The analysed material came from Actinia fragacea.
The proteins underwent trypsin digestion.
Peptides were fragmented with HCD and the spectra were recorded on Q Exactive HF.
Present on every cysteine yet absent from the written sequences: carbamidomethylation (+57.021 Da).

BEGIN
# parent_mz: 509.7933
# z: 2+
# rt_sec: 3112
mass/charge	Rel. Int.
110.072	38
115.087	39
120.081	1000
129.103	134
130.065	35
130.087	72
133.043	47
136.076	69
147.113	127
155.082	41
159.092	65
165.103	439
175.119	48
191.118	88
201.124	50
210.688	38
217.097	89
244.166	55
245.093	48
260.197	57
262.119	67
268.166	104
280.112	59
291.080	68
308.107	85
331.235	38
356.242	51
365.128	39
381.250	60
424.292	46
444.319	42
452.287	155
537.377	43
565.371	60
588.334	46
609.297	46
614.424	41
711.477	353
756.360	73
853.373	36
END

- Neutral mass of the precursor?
  It comes to 1017.572 Da, via (m/z − 1.00728) × 2.

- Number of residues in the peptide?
  9 residues long.

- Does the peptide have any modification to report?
  None to report.

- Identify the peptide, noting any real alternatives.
  FCPGLLALK, 99%

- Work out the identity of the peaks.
  120.081 is imm. F; 711.477 is y7; 452.287 is internal PGLLA; 129.103 is y1-H2O; 147.113 is y1; 268.166 is internal PGL; 308.107 is b2; 130.087 is y1-NH3; 381.250 is internal PGLL; 565.371 is internal PGLLAL; 280.112 is a2; 260.197 is y2; 356.242 is y7 2+; 133.043 is imm. C(cam); 444.319 is y4; 155.082 is internal PG; 614.424 is y6; 331.235 is y3

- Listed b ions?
  b2.

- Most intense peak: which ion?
  m/z 120.081 represents imm. F, namely the immonium ion of phenylalanine.